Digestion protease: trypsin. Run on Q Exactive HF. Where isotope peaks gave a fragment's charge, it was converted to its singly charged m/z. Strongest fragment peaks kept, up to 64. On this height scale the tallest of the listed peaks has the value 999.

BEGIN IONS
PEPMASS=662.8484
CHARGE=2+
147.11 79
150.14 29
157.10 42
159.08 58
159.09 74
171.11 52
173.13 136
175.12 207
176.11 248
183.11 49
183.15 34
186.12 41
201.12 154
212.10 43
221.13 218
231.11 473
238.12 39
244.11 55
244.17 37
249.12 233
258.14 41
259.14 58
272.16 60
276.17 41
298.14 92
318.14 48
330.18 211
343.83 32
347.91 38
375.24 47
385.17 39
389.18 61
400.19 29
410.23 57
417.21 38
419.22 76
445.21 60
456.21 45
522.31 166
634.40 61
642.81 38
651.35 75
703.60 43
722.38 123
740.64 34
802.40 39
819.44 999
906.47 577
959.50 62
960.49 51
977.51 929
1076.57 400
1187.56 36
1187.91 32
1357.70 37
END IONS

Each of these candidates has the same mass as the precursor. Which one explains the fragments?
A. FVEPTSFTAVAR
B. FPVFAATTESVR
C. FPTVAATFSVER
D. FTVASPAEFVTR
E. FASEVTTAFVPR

D, peptide FTVASPAEFVTR.

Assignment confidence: firm
What each peak is:
  175.12 y1
  276.17 y2
  375.24 y3
  522.31 y4
  651.35 y5
  722.38 y6
  819.44 y7
  410.23 y7++
  906.47 y8
  977.51 y9
  1076.57 y10
  249.12 b2
  419.22 b4
  259.14 y2-NH3
  802.40 y7-NH3
  959.50 y9-H2O
  960.49 y9-NH3
  231.11 b2-H2O
  330.18 b3-H2O
  221.13 a2
  159.08 AS internal
  171.11 VA internal
  173.13 TV-CO internal
  183.11 TV-H2O internal
  201.12 TV internal
  258.14 VAS internal
  272.16 TVA internal
  298.14 PAE internal
  385.17 SPAE internal
  445.21 PAEF internal